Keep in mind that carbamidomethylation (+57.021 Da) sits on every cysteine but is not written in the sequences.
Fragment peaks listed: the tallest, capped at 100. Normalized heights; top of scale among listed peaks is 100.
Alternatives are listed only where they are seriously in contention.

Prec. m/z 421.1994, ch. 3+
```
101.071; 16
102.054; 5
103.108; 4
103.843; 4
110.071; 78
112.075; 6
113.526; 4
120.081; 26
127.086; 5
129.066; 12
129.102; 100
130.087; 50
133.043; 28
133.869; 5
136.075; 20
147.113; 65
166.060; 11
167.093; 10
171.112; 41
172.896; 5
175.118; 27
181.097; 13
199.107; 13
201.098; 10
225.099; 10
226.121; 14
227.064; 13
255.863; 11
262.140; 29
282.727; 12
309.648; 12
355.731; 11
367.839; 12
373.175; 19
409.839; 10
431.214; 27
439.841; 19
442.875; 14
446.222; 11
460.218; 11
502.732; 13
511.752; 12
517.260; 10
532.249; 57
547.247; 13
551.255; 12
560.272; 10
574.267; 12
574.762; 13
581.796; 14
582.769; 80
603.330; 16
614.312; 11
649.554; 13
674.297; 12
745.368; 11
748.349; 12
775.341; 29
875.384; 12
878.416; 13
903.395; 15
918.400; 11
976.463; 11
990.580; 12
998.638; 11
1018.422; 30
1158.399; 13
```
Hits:
* PTSDRSPMQDK | 99%
Molecular formula: C50H84N16O20S
Bonds covered: 7 of 10
Measured neutral mass: 1260.576 Da
Explained peaks:
101.071	imm Q
129.102	y1-H2O
130.087	y1-NH3
147.113	y1
171.112	a2
181.097	b2-H2O
199.107	b2
262.140	y2
309.648	y5²⁺
373.175	y3-NH3
431.214	y7²⁺
460.218	int. TSDR
532.249	y9²⁺
574.267	y10-NH3²⁺
582.769	y10²⁺
976.463	y8

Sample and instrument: Fragmented by HCD. Material: synthetic peptides.